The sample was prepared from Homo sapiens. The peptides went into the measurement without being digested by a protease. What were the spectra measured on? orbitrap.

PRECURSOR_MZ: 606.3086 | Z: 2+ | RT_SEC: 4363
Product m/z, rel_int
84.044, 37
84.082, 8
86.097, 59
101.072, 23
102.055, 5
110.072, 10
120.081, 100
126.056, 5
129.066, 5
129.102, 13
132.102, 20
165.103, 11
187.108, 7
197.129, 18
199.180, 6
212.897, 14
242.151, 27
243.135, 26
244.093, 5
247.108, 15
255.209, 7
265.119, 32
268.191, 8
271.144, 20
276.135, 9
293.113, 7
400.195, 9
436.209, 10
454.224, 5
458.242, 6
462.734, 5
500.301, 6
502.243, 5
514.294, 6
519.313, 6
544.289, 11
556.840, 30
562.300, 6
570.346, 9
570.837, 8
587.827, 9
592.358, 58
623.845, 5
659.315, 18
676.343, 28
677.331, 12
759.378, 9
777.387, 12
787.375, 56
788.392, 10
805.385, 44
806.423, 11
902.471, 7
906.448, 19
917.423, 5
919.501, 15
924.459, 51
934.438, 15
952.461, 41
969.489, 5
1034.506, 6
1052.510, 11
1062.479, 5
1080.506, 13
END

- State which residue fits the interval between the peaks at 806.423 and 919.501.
  It works out to 113.078, which fits leucine or isoleucine (L/I) (residue mass 113.084).

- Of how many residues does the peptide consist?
  The peptide has 9 residues.

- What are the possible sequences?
  EYLRDQFQI (0.99)

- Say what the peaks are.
  imm(E-H2O): 84.04
imm(L/I): 86.10
imm(Q): 101.07
a1: 102.06
imm(F): 120.08
y1: 132.10
y2-H2O: 242.15
y2-NH3: 243.14
internal DQ: 244.09
a2: 265.12
internal QF: 276.14
b2: 293.11
internal RDQ: 400.20
b4-H2O: 544.29
b4: 562.30
b5-H2O: 659.32
b5: 677.33
a6: 777.39
b6-H2O: 787.38
b6: 805.39
y6: 806.42
y7-NH3: 902.47
y7: 919.50
a7: 924.46
b7-H2O: 934.44
b7: 952.46
b8: 1080.51